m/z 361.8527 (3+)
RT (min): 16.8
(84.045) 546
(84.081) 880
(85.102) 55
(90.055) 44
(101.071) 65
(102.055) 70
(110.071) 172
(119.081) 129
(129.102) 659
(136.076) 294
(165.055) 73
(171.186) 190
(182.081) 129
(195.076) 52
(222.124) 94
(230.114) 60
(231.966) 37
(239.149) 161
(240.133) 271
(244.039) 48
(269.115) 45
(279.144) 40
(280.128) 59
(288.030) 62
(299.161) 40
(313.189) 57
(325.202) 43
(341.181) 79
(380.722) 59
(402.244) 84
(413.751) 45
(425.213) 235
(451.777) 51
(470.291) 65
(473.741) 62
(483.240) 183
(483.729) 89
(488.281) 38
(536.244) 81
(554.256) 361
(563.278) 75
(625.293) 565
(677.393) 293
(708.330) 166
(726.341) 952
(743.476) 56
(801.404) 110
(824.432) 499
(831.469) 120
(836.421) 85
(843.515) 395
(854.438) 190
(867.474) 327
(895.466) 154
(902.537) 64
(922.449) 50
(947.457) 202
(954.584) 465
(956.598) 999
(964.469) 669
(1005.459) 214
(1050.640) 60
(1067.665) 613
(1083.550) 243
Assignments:
m/z 182.081: y1
m/z 269.115: y2
m/z 425.213: y3
m/z 554.256: y4
m/z 625.293: y5
m/z 726.341: y6
m/z 854.438: y7
m/z 230.114: b2
m/z 536.244: y4-H2O
m/z 708.330: y6-H2O
m/z 836.421: y7-H2O
m/z 483.240: y8-NH3 2+
m/z 341.181: b3-NH3
m/z 84.045: immonium E-H2O
m/z 84.081: immonium K-NH3
m/z 101.071: immonium Q
m/z 102.055: immonium E
m/z 136.076: immonium Y
Proposed sequence: TQKTAERSY
Estimated confidence: 99%
Not ruled out: none
Calculated mass: 1082.5356 Da
Precursor error: +0.6 ppm
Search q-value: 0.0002
Protein: Exocyst complex component 7 (EXOC7, Q9UPT5)
Protein positions: 600-608
Taxon: Homo sapiens
Neutral mass: 1082.536 Da
Residues whose order the peaks leave open: T1-Q2

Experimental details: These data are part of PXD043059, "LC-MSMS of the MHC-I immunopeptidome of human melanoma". Species sampled: Homo sapiens. The sample: extract: MHC class I immunoprecipitated peptides. No protease step here; the peptides were measured undigested. Which instrument? orbitrap.